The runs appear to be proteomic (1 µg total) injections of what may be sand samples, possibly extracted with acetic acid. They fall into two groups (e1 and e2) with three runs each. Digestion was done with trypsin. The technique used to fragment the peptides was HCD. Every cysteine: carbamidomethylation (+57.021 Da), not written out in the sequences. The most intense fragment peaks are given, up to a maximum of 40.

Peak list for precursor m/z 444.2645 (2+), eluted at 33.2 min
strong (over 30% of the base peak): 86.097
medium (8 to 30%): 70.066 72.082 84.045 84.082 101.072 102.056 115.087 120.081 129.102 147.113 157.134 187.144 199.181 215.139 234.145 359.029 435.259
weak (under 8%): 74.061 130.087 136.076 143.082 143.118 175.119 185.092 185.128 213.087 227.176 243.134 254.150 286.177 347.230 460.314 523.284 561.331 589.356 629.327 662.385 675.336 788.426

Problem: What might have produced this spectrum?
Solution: QGIELLSK
Estimated confidence: 98%

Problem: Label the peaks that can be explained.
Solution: y1 +K = 147.113, y2 +S = 234.145, y3 +L = 347.230, y4 +L = 460.314, y5 +E = 589.356, y1-H2O = 129.102, y1-NH3 = 130.087, y5-H2O^2 = 286.177, b5-H2O = 523.284, a1 = 101.072, parent-H2O^2 = 435.259, internal LL-CO = 199.181, internal IE-CO = 215.139, internal LL = 227.176, internal IE = 243.134, imm E-H2O = 84.045, imm K-NH3 = 84.082, imm L/I = 86.097, imm E = 102.056

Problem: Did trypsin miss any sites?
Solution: Missed sites: 0.

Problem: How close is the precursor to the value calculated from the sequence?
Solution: Computed m/z 444.2635, giving +2.3 ppm error.